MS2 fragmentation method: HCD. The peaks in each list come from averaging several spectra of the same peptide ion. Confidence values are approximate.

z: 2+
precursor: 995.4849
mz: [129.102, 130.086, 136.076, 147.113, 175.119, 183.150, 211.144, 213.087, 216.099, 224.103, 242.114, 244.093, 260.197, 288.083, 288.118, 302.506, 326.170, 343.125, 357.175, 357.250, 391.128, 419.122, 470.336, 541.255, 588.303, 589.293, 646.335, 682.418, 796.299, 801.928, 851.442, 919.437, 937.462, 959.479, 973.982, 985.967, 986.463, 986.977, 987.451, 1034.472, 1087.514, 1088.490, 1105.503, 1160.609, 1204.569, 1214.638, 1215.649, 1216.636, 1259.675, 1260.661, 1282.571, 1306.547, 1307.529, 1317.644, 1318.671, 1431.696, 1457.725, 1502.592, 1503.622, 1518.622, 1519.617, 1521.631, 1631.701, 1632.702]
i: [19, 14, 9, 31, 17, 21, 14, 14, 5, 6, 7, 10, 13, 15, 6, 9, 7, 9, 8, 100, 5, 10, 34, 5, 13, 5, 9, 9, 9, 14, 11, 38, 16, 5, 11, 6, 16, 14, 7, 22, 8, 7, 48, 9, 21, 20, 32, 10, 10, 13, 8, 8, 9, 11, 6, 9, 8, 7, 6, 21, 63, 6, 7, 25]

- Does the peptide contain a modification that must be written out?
  Yes, this peptide carries deamidation on N11.

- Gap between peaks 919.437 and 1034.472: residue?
  The gap amounts to 115.035; the matching residue is asparagine (N) with deamidation at residue mass 115.027.

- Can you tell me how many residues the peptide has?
  19 residues.

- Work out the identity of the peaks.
  175.119	y1
919.437	y8
1034.472	y9
1105.503	y10
1204.569	y11
1317.644	y12
1431.696	y13
242.114	b3-H2O
541.255	b6-H2O
986.977	precursor-NH3 2+
288.118	internal-TEG

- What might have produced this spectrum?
  1) GTTEGINLVAN(+0.98)SWGNSNVR (0.99)

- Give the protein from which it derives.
  Cysteine desulfurase (sufS, P77444), residues 93 to 111.

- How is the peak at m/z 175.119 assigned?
  The m/z 175.119 peak is y1, meaning the last residue (R), charge 1+.

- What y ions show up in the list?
  y1, y8, y9, y10, y11, y12 and y13.